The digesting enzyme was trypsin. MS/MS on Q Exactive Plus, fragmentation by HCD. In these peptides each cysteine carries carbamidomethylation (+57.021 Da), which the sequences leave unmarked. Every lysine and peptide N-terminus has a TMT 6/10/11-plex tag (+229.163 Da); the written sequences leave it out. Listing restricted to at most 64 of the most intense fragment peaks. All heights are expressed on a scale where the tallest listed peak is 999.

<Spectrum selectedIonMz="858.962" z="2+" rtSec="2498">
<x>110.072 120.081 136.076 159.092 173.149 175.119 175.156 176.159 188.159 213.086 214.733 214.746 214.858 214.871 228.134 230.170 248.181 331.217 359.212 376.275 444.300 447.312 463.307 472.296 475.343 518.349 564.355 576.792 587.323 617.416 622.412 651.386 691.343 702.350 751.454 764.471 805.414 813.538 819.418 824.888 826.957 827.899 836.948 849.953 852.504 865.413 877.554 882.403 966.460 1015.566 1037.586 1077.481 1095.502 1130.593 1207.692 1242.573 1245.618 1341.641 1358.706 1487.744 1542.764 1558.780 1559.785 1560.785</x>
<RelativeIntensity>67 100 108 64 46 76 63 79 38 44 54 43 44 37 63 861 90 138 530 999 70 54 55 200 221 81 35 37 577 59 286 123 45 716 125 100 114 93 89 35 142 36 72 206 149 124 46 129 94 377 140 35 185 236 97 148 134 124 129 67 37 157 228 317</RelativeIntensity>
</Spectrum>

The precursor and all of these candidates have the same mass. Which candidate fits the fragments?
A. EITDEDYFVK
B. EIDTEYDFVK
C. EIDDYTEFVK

The answer is C, EIDDYTEFVK.

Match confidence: almost certain, 99%
Peak assignments:
| m/z | ion |
|---|---|
| 376.275 | y1 |
| 475.343 | y2 |
| 622.412 | y3 |
| 751.454 | y4 |
| 852.504 | y5 |
| 1015.566 | y6 |
| 1130.593 | y7 |
| 1245.618 | y8 |
| 1358.706 | y9 |
| 359.212 | b1 |
| 472.296 | b2 |
| 587.323 | b3 |
| 702.350 | b4 |
| 865.413 | b5 |
| 966.460 | b6 |
| 1095.502 | b7 |
| 1242.573 | b8 |
| 1341.641 | b9 |
| 331.217 | a1 |
| 444.300 | a2 |
| 849.953 | prec-H2O++ |
| 120.081 | imm F |
| 136.076 | imm Y |
| 230.170 | intact tag |